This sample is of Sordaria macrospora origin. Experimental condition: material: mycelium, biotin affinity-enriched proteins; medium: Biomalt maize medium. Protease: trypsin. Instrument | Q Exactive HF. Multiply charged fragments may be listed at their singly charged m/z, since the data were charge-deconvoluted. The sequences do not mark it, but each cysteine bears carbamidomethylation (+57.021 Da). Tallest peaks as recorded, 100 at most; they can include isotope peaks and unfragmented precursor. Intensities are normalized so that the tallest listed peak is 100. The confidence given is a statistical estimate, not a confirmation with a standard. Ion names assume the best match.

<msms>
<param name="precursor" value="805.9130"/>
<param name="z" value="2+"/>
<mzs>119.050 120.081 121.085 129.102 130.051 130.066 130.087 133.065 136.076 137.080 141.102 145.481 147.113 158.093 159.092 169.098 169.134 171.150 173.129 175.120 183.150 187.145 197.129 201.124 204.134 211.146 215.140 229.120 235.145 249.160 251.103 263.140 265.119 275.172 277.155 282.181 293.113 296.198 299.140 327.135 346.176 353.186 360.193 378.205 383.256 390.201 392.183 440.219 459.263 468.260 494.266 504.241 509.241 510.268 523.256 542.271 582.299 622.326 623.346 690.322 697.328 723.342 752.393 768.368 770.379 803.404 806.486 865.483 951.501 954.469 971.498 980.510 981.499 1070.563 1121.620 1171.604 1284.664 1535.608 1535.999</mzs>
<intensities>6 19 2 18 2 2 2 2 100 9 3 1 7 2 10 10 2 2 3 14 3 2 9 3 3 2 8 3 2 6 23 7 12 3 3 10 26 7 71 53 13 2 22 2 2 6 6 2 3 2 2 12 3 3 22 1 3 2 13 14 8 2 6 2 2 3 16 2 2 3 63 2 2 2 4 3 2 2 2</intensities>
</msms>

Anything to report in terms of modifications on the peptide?
None to report.

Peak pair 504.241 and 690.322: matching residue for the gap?
The gap equals 186.081 and corresponds to tryptophan (W), which has a residue mass of 186.079.

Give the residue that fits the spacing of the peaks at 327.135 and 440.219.
Observed difference: 113.084. Matching residue: leucine or isoleucine (L/I). Residue mass: 113.084.

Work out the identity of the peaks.
147.113 is y1 +K, 204.134 is y2 +G, 275.172 is y3 +A, 390.201 is y4 +D, 504.241 is y5 +N, 690.322 is y6 +W, 803.404 is y7 +I, 971.498 is y9 +PA, 1070.563 is y10 +V, 1171.604 is y11 +T, 327.135 is b2 +YY, 440.219 is b3 +L, 129.102 is y1-H2O, 130.087 is y1-NH3, 954.469 is y9-NH3, 523.256 is b4-H2O, 622.326 is b5-H2O, 299.140 is a2, 141.102 is int. PA-CO, 169.098 is int. PA, 169.134 is int. VP-CO, 173.129 is int. TV-CO, 187.145 is int. LT-CO, 197.129 is int. VP, 201.124 is int. TV, 215.140 is int. LT, 249.160 is int. YL-CO, 277.155 is int. YL, 282.181 is int. PAI, 360.193 is int. YLT-H2O, 378.205 is int. YLT, 468.260 is int. PAIW, 697.328 is int. PAIWND, 136.076 is imm Y, 159.092 is imm W, 137.080 is imm Y M+1

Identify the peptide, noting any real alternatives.
YYLTVPAIWNDAGK
P(correct): 0.99